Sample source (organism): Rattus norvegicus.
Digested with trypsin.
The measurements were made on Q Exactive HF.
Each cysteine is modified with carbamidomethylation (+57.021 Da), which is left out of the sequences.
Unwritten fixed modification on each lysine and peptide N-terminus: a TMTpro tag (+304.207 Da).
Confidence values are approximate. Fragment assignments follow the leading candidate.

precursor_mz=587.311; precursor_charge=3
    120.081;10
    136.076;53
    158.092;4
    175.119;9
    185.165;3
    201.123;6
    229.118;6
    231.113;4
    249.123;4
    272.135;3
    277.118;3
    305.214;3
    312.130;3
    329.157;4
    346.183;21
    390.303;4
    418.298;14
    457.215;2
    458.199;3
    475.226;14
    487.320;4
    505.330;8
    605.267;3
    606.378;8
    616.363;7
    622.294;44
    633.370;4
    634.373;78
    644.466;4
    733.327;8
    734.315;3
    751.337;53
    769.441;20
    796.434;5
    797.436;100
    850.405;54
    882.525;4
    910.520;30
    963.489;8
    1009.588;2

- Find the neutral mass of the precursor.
  In daltons, 1758.911, from (m/z − 1.00728) × 3.

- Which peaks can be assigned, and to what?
  175.119 y1; 346.183 y3; 475.226 y4; 622.294 y5; 751.337 y6; 850.405 y7; 963.489 y8; 418.298 b1; 505.330 b2; 634.373 b3; 797.436 b4; 910.520 b5; 1009.588 b6; 158.092 y1-NH3; 272.135 y2-NH3; 329.157 y3-NH3; 457.215 y4-H2O; 458.199 y4-NH3; 605.267 y5-NH3; 733.327 y6-H2O; 734.315 y6-NH3; 487.320 b2-H2O; 616.363 b3-H2O; 390.303 a1; 606.378 a3; 769.441 a4; 882.525 a5; 201.123 int. VE-CO; 229.118 int. VE; 249.123 int. EF-CO; 277.118 int. EF; 120.081 imm(F); 136.076 imm(Y); 305.214 intact tag

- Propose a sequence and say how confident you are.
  {"ISEYIVEFEGNR": "99%"}

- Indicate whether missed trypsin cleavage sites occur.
  Zero.

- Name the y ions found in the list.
  y1, y3, y4, y5, y6, y7 and y8.